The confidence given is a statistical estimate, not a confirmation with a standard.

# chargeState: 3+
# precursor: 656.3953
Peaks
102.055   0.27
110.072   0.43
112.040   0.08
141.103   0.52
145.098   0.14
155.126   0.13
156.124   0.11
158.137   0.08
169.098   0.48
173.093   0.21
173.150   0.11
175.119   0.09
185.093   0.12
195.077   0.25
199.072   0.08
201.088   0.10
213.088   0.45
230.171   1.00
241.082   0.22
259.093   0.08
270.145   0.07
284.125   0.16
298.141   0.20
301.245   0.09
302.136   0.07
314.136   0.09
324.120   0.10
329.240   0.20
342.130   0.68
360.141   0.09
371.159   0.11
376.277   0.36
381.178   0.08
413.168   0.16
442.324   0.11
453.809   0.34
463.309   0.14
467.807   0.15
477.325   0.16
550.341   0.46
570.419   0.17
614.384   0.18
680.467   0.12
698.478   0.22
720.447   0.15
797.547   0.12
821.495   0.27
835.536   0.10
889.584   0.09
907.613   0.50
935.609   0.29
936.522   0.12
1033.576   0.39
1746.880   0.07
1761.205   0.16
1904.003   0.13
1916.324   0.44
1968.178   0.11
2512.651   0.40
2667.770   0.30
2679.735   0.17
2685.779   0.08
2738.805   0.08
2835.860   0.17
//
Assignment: VLK[+229.1629]QVHPDTGISSK[+229.1629]
Certainty: 0.99
Could also be: none in contention
Chemical formula: C82[13C]8H153N21[15N]2O25 | Calculated mass: 1966.1617 Da | Precursor error: +1.2 ppm | Bonds covered: 10 of 13 | Measured neutral mass: 1966.164 Da | Residues the ladder does not order: V1-K3, G10-I11
Fragment matches: cleaved tag = 230.171 | y3 = 550.341 | immonium H = 110.072 | y8 = 1033.576 | y1 = 376.277 | y6 = 821.495 | b4 = 698.478 | b3 = 570.419 | b6++ = 467.807 | y5 = 720.447 | y2 = 463.309 | y7 = 936.522 | b4-H2O = 680.467 | b5 = 797.547 | int PDTG = 371.159 | int PDT = 314.136

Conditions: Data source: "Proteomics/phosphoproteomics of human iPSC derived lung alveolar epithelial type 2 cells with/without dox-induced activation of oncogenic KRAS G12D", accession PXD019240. Source organism: Homo sapiens. Conditions of this sample: strain: iPSC line with NKX2-1 GFP and SFTPC tdTomato reporters; material: iPSC-derived alveolar epithelial type 2 cells; genotype: doxycycline-inducible KRAS G12D in AAVS1; extract: whole proteome; tmt mix: doxycycline vs vehicle. The peptides come from proteins digested with trypsin. The instrument in this experiment was Q Exactive HF-X. Charge deconvolution was applied to those fragments whose charge was readable.